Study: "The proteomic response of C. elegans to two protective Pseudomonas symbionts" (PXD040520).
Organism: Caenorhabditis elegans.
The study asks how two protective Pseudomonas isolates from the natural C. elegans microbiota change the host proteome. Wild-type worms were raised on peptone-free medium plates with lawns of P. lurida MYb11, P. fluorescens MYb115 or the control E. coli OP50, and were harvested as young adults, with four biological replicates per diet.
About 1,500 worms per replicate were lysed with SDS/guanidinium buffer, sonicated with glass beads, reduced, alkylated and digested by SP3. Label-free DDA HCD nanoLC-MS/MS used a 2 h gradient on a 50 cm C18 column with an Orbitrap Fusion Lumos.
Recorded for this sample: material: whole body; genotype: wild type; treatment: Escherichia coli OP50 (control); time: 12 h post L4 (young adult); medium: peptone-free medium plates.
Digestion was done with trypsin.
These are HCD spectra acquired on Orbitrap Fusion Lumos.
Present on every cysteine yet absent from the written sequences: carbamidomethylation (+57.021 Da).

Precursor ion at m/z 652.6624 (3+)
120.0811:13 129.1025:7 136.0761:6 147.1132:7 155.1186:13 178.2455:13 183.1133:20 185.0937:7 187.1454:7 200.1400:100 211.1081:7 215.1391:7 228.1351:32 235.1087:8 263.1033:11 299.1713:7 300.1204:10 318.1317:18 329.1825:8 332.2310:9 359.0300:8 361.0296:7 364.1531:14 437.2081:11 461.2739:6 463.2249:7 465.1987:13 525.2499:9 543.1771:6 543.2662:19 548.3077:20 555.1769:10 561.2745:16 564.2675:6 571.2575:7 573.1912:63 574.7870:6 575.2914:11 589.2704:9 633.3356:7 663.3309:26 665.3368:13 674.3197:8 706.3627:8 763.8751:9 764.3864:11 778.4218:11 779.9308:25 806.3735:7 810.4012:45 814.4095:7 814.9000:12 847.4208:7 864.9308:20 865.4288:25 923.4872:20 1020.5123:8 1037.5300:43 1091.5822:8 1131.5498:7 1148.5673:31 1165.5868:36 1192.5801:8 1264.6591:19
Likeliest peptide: NLTTDFVQNLFDSEGKK
Probability correct: 0.99
Modified residues: none
Calculated monoisotopic mass: 1954.9636 Da
Cleavages seen: 14 of 16
Order not shown by the fragments: N1-L2, G15-K16
Labelled peaks: 120.08 [immonium F] | 129.10 [y_1-H2O] | 147.11 [y_1] | 187.15 [internal-LT-CO] | 200.14 [a_2] | 211.11 [b_2-NH3] | 215.14 [internal-LT] | 228.14 [b_2] | 235.11 [internal-DF-CO] | 263.10 [internal-DF] | 300.12 [internal-TTD-H2O] | 318.13 [internal-TTD] | 329.18 [b_3] | 332.23 [y_3] | 364.15 [internal-TDF] | 461.27 [y_4] | 465.20 [internal-TTDF] | 548.31 [y_5] | 574.79 [y_10-NH3++] | 663.33 [y_6] | 674.32 [b_6-H2O] | 706.36 [y_12++] | 763.88 [y_13++] | 810.40 [y_7] | 814.41 [y_14++] | 864.93 [y_15++] | 865.43 [y_15++ isotope] | 923.49 [y_8] | 1020.51 [y_9-NH3] | 1037.53 [y_9] | 1148.57 [y_10-NH3] | 1165.59 [y_10] | 1264.66 [y_11]